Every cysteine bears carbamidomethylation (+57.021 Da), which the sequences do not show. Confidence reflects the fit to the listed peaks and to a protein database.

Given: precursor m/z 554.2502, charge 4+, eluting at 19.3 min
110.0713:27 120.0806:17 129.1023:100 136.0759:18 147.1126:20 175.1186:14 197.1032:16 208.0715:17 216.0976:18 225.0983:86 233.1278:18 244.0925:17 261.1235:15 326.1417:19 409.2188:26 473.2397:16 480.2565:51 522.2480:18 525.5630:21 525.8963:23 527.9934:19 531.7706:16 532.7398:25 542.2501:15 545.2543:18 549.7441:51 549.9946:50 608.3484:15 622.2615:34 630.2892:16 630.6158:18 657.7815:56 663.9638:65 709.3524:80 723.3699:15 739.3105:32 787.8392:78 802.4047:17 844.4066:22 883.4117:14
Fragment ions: 175.1186 -> y1 +R | 409.2188 -> y3 +FS | 480.2565 -> y4 +A | 608.3484 -> y5 +K | 723.3699 -> y6 +D | 883.4117 -> y7 +C | 542.2501 -> y9(2+) +AE | 622.2615 -> y10(2+) +C | 657.7815 -> y11(2+) +A | 739.3105 -> y12(2+) +Y | 787.8392 -> y13(2+) +P | 525.5630 -> y13(3+) | 630.2892 -> y16(3+) +GEK | 663.9638 -> y17(3+) +T | 225.0983 -> b2 +SH | 326.1417 -> b3 +T | 197.1032 -> a2 | 549.7441 -> p-18(4+) | 549.9946 -> p-17(4+) | 233.1278 -> internal-PY-28 | 261.1235 -> internal-PY | 110.0713 -> H immonium | 120.0806 -> F immonium | 136.0759 -> Y immonium | 525.8963 -> y13(3+) M+1
Leading candidate: SHTGEKPYACAECDKAFSR [very high, 99%]
Backbone bonds with an ion: 13 of 18

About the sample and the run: Conditions of this sample: run type: standard. MS/MS fragmentation: HCD. Source: synthetic peptides.